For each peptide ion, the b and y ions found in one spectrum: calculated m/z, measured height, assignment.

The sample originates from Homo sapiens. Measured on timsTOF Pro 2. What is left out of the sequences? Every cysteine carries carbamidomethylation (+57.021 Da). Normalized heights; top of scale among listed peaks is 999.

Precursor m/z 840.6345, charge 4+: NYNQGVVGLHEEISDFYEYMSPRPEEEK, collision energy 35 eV
276.1554	630	y2
278.1135	657	b2
392.1565	534	b3
520.2150	534	b4
606.2938	712	b11^2+
633.2952	547	y10^2+
670.8151	506	b12^2+
676.3049	712	b6
697.8165	999	y11^2+
770.8732	602	b14^2+
775.3734	150	b7
852.8823	479	y13^2+
945.4789	356	b9
953.9118	452	y15^2+
971.4792	356	y8
983.4525	917	b17^2+
1010.4539	164	y16^2+
1102.5198	150	y9

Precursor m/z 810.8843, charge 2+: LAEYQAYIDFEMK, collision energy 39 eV
278.1533	471	y2
314.1711	980	b3
407.1959	577	y3
477.2344	423	b4
554.2643	480	y4
605.2930	778	b5
669.2913	711	y5
676.3301	711	b6
782.3753	999	y6
839.3934	106	b7
945.4387	500	y7
952.4775	298	b8
1016.4758	355	y8
1144.5343	279	y9
1307.5977	211	y10

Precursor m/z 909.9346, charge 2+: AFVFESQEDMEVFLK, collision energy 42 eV
219.1128	736	b2
318.1812	473	b3
407.2653	999	y3
465.2496	193	b4
766.4167	175	y6
1010.4863	911	y8

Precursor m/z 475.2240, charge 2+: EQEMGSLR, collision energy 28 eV
288.2030	330	y2
375.2350	85	y3
387.1510	223	b3
432.2565	999	y4
563.2970	530	y5
692.3396	546	y6

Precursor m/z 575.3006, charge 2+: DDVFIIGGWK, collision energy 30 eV
231.0612	528	b2
330.1296	853	b3
333.1921	460	y2
390.2136	303	y3
447.2350	707	y4
477.1980	876	b4
560.3191	999	y5
590.2820	494	b5
673.4032	460	y6
760.3876	123	b7
820.4716	494	y7
919.5400	123	y8

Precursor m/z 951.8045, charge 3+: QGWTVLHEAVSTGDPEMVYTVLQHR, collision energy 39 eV
553.3205	725	y4
685.3668	161	b6
686.8557	693	y11^2+
753.4366	177	y6
854.4023	999	b16^2+
866.9198	483	y15^2+
916.4540	580	y16^2+
916.4999	354	y7
1141.5653	951	y20^2+
1146.6089	564	y9

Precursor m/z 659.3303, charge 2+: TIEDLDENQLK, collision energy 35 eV
215.1390	97	b2
260.1969	89	y2
344.1816	242	b3
388.2554	157	y3
459.2086	633	b4
502.2984	532	y4
572.2926	238	b5
631.3409	673	y5
687.3196	197	b6
746.3679	781	y6
859.4520	495	y7
974.4789	375	y8
1103.5215	999	y9
1216.6056	48	y10

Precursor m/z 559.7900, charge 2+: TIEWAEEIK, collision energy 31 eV
260.1969	944	y2
344.1816	745	b3
389.2395	999	y3
518.2820	200	y4
589.3192	799	y5
601.2980	763	b5
775.3985	926	y6
859.3832	418	b7
904.4411	818	y7
1017.5251	200	y8

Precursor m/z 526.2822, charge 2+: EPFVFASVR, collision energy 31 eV
227.1026	124	b2
274.1874	18	y2
361.2194	124	y3
374.1711	28	b3
432.2565	382	y4
473.2395	74	b4
579.3250	999	y5
678.3933	294	y6
778.3770	36	b7
825.4617	185	y7
922.5145	28	y8

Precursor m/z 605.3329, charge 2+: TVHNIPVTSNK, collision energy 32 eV
338.1823	619	b3
348.1877	802	y3
449.2354	689	y4
452.2252	971	b4
565.3093	478	b5
645.3566	999	y6
758.4407	380	y7
872.4836	408	y8
1009.5425	324	y9

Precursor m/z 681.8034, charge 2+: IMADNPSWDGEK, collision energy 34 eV
245.1318	684	b2
316.1689	344	b3
333.1768	247	y3
431.1959	231	b4
448.2038	340	y4
545.2388	177	b5
634.2831	315	y5
721.3151	292	y6
729.3236	77	b7
818.3679	999	y7
932.4108	299	y8
1030.4298	32	b9
1047.4377	64	y9
1118.4749	443	y10
1249.5154	67	y11

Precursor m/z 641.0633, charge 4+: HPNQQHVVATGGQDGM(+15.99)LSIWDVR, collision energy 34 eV
239.1139	723	b4^2+
274.1874	513	y2
349.1619	381	b3
371.6726	894	b6^2+
389.2143	513	y3
421.2068	683	b7^2+
470.7410	723	b8^2+
506.2596	999	b9^2+
556.7834	315	b10^2+
575.2936	618	y4
585.2941	473	b11^2+
605.2791	131	b5
613.8049	131	b12^2+
688.3777	131	y5
742.3380	447	b6
763.8584	631	b15^2+
775.4097	868	y6
837.3761	355	b16^2+
841.4064	526	b7
888.4938	552	y7
1226.6025	329	b12

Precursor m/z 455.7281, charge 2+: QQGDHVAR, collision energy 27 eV
246.1561	431	y2
257.1244	999	b2
345.2245	509	y3
482.2834	940	y4
566.2318	215	b5
597.3104	490	y5
654.3318	725	y6

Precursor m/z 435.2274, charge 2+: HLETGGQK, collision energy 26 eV
251.1503	459	b2
380.1928	770	b3
389.2143	999	y4
481.2405	704	b4
490.2620	753	y5
538.2620	426	b5
595.2834	966	b6
619.3046	753	y6
723.3420	197	b7
732.3887	737	y7